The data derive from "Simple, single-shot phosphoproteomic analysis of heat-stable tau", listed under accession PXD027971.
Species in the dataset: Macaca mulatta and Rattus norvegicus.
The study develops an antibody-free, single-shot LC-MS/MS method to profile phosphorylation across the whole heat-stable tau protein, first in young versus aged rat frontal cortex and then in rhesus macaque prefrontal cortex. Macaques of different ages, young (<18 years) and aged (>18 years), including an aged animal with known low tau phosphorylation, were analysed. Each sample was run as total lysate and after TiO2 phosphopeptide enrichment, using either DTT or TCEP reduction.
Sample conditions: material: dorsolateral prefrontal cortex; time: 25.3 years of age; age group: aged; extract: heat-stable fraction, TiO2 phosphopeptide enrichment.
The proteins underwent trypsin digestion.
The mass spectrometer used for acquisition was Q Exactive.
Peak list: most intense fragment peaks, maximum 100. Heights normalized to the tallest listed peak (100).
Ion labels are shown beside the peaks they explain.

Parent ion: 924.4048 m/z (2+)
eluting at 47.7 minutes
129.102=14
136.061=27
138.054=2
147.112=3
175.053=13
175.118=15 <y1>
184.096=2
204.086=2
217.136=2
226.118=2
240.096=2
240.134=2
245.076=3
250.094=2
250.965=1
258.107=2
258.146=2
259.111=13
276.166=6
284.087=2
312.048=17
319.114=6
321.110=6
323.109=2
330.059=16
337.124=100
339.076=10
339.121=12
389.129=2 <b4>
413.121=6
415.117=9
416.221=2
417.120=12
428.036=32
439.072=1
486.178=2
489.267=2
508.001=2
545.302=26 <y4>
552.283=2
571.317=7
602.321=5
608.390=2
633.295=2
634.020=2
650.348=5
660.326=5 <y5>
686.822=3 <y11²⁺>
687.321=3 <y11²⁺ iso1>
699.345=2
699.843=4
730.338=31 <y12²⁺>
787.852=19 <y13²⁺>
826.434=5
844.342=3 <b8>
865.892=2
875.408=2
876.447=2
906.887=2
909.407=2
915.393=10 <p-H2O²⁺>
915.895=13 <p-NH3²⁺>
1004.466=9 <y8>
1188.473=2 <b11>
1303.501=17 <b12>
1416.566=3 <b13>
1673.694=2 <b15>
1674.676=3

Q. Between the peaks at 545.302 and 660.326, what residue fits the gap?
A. The step is 115.024; aspartate (D) has residue mass 115.027 and matches it.

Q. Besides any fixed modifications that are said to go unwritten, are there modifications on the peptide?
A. No, there is none to report.

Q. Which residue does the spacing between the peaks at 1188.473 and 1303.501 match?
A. They sit 115.028 apart, and that matches aspartate (D) (residue mass 115.027).

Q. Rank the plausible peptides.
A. GTDDSPRDSQEDLQER [0.99]

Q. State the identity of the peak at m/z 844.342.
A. The peak at m/z 844.342 is assigned to b8, which represents the first 8 residues (GTDDSPRD), charge 1+.

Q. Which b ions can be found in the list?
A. b4, b8, b11, b12, b13 and b15.

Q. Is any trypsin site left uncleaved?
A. 1, located after R7.